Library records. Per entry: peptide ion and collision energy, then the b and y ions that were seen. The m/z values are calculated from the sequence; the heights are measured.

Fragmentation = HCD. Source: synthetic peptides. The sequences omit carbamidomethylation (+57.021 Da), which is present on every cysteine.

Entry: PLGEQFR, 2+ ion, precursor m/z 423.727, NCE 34
175.119 | 19 y_1; 211.144 | 7 b_2; 268.166 | 2 b_3; 322.187 | 4 y_2; 450.246 | 15 y_3; 579.289 | 4 y_4; 636.310 | 100 y_5; 749.394 | 76 y_6

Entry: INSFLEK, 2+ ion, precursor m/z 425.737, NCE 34
147.113 | 100 y_1; 228.134 | 39 b_2; 276.155 | 43 y_2; 312.174 | 15 y_5^2; 315.166 | 53 b_3; 389.239 | 32 y_3; 462.235 | 49 b_4; 536.308 | 22 y_4
623.340 | 54 y_5

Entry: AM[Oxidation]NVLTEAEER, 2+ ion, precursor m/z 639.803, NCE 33
175.119 | 13 y_1; 219.080 | 38 b_2; 304.162 | 13 y_2; 333.123 | 35 b_3; 432.191 | 17 b_4; 433.204 | 5 y_3; 504.241 | 15 y_4; 545.275 | 3 b_5
633.284 | 15 y_5; 734.332 | 59 y_6; 847.416 | 100 y_7; 946.484 | 21 y_8; 1060.527 | 67 y_9

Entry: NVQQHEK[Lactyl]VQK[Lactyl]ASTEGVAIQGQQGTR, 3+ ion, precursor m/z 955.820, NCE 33
175.119 | 17 y_1; 214.119 | 3 b_2; 333.188 | 10 y_3; 342.177 | 4 b_3; 461.247 | 7 y_4; 468.730 | 3 b_7^2; 589.305 | 5 y_5; 607.295 | 4 b_5
646.327 | 46 y_6; 682.352 | 26 b_10^2; 717.870 | 9 b_11^2; 736.337 | 15 b_6; 761.386 | 5 b_12^2; 774.385 | 58 y_7; 887.469 | 52 y_8; 936.453 | 30 b_7
958.506 | 100 y_9; 1035.522 | 40 b_8; 1057.575 | 11 y_10; 1114.596 | 59 y_11; 1163.580 | 42 b_9; 1243.639 | 22 y_12; 1344.687 | 13 y_13; 1363.696 | 20 b_10
1431.719 | 18 y_14; 1434.734 | 16 b_11; 1502.756 | 12 y_15; 1521.766 | 4 b_12

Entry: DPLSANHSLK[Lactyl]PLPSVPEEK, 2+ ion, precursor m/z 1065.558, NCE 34
147.113 | 4 y_1; 213.087 | 3 b_2; 276.155 | 20 y_2; 326.171 | 5 b_3; 405.198 | 3 y_3; 413.203 | 2 b_4; 484.240 | 10 b_5; 502.251 | 100 y_4
568.291 | 4 b_10^2; 598.283 | 3 b_6; 601.319 | 7 y_5; 616.817 | 3 b_11^2; 688.351 | 1 y_6; 735.342 | 8 b_7; 785.404 | 33 y_7; 822.374 | 8 b_8
898.488 | 2 y_8; 935.458 | 11 b_9; 995.541 | 16 y_9; 1008.044 | 4 y_18^2; 1135.574 | 32 b_10; 1195.657 | 6 y_10; 1232.627 | 1 b_11; 1308.741 | 3 y_11
1345.711 | 11 b_12; 1395.773 | 4 y_12; 1532.832 | 2 y_13; 1628.864 | 4 b_15

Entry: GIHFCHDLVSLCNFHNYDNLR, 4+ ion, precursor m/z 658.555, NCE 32
171.113 | 19 b_2; 175.119 | 48 y_1; 288.203 | 19 y_2; 308.172 | 10 b_3; 376.668 | 9 b_6^2; 398.188 | 20 y_9^3; 402.246 | 24 y_3; 434.182 | 100 b_7^2
466.223 | 3 y_7^2; 490.724 | 39 b_8^2; 540.258 | 5 b_9^2; 583.774 | 4 b_10^2; 672.983 | 2 y_16^3; 676.794 | 13 y_10^2; 680.336 | 22 y_5; 733.336 | 15 y_11^2
752.330 | 6 b_6; 775.349 | 1 y_18^3; 776.852 | 61 y_12^2; 777.353 | 68 b_13^2; 794.379 | 86 y_6; 821.036 | 22 y_19^3; 826.386 | 12 y_13^2; 867.357 | 6 b_7
882.928 | 9 y_14^2; 931.438 | 28 y_7; 940.441 | 6 y_15^2; 976.438 | 2 b_16^2; 980.441 | 2 b_8; 1078.506 | 2 y_8; 1088.986 | 1 y_17^2; 1115.483 | 1 b_18^2
1192.549 | 4 y_9; 1352.580 | 4 y_10; 1552.696 | 1 y_12

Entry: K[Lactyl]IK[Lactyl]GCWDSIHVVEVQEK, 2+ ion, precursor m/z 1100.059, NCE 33
147.113 | 39 y_1; 276.155 | 39 y_2; 314.207 | 75 b_2; 404.214 | 38 y_3; 503.282 | 62 y_4; 514.324 | 97 b_3; 571.345 | 40 b_4; 632.325 | 100 y_5
731.393 | 65 y_6; 830.462 | 54 y_7; 967.521 | 68 y_8; 1167.637 | 30 y_10; 1468.743 | 34 y_12

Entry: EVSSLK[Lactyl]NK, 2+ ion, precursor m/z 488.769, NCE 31
147.113 | 16 y_1; 229.118 | 21 b_2; 261.156 | 57 y_2; 287.682 | 5 y_4^2; 316.150 | 9 b_3; 331.198 | 6 y_5^2; 374.714 | 8 y_6^2; 403.182 | 1 b_4
424.248 | 1 y_7^2; 461.272 | 65 y_3; 516.266 | 1 b_5; 574.356 | 43 y_4; 661.388 | 37 y_5; 716.383 | 1 b_6; 748.420 | 100 y_6; 830.425 | 1 b_7
847.488 | 1 y_7

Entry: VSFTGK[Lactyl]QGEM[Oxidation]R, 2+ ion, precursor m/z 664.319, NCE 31
175.119 | 24 y_1; 187.108 | 43 b_2; 318.642 | 1 y_5^2; 322.154 | 22 y_2; 334.176 | 9 b_3; 418.700 | 7 y_6^2; 435.224 | 15 b_4; 447.211 | 13 y_7^2
451.197 | 7 y_3; 492.245 | 5 b_5; 497.735 | 30 y_8^2; 508.218 | 78 y_4; 571.269 | 18 y_9^2; 614.785 | 7 y_10^2; 636.277 | 83 y_5; 692.361 | 3 b_6
820.420 | 2 b_7; 836.393 | 23 y_6; 877.441 | 1 b_8; 893.415 | 100 y_7; 994.462 | 34 y_8; 1141.531 | 2 y_9; 1228.563 | 1 y_10

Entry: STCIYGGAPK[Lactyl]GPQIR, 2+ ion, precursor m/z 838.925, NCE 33
175.119 | 11 y_1; 189.087 | 5 b_2; 288.203 | 2 y_2; 416.262 | 1 y_3; 434.256 | 5 y_7^2; 513.314 | 7 y_4; 570.336 | 20 y_5; 682.286 | 1 b_6
770.452 | 2 y_6; 867.505 | 97 y_7; 938.542 | 15 y_8; 995.563 | 32 y_9; 1052.585 | 98 y_10; 1215.648 | 100 y_11; 1328.732 | 15 y_12